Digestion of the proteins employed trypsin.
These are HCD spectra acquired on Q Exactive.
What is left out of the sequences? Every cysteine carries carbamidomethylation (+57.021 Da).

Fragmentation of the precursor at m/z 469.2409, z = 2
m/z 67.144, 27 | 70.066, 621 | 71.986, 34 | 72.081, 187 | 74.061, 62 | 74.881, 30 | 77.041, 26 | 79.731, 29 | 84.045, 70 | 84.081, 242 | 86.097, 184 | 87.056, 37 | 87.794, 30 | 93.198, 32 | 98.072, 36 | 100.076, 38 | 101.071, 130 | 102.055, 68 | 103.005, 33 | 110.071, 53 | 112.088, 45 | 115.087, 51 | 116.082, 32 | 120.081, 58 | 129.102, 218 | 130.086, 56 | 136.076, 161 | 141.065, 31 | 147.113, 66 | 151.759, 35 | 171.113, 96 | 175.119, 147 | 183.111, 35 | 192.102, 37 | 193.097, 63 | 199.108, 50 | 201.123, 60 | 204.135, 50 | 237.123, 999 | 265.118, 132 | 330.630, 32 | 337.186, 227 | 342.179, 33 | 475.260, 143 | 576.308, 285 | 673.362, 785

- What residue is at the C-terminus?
  Arginine [R].

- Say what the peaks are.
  [(237.123, "a2+"), (673.362, "y6+"), (70.066, "Imm-P"), (576.308, "y5+"), (337.186, "y6++"), (72.081, "Imm-V"), (136.076, "Imm-Y"), (175.119, "y1+"), (475.260, "y4+"), (265.118, "b2+"), (171.113, "internal PT-CO"), (74.061, "a1+"), (199.108, "internal PT"), (112.088, "Imm-R-NH3"), (87.056, "Imm-N")]

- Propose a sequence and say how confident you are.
  TYPTSNVR (confidence 0.95)